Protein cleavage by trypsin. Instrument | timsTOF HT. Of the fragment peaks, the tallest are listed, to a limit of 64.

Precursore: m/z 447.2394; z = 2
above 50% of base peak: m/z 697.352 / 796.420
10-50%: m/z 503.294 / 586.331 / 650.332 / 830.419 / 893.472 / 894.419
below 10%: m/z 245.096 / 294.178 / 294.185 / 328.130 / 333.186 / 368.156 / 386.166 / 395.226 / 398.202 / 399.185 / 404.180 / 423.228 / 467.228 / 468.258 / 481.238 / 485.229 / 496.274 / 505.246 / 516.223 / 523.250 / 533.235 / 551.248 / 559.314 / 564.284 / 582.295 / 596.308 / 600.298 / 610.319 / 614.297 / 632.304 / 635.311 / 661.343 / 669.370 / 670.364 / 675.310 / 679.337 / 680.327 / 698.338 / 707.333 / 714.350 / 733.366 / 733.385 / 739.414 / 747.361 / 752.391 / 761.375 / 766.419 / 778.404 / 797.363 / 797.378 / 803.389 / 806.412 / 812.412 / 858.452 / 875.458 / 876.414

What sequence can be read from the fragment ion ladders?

The precursor, m/z 447.2394 with charge state 2+, has neutral mass 892.464 Da.

y fragments, read from the C-terminus, starting with one water and one proton (19.018):
y2 294.178: +275.160 = possibly F + K
y3 395.226: +101.048 = T
y4 496.274: +101.048 = T
y5 610.319: +114.045 = N
y6 697.352: +87.033 = S
y7 796.420: +99.068 = V
Taking the last y ion from MH+ leaves 97.05 = P

b series from the N-terminal end, starting value H+ (1.007):
b? 398.202: +397.195 = a stretch of undetermined residues
b? 600.298: +202.096 = possibly A + M, or T + T
b? 747.361: +147.063 = F
From: last b ion; to: whole peptide (MH+ - H2O); difference: 128.10 = K

matched_peptide = PVSNTTFK; calculated_mass = 892.465 Da.

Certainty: almost certain
Matched peaks: 294.178 (y2+), 395.226 (y3+), 398.202 (b4+), 481.238 (b5-H2O+), 496.274 (y4+), 582.295 (b6-H2O+), 600.298 (b6+), 610.319 (y5+), 679.337 (y6-H2O+), 680.327 (y6-NH3+), 697.352 (y6+), 747.361 (b7+), 778.404 (y7-H2O+), 796.420 (y7+), 893.472 (precursor+)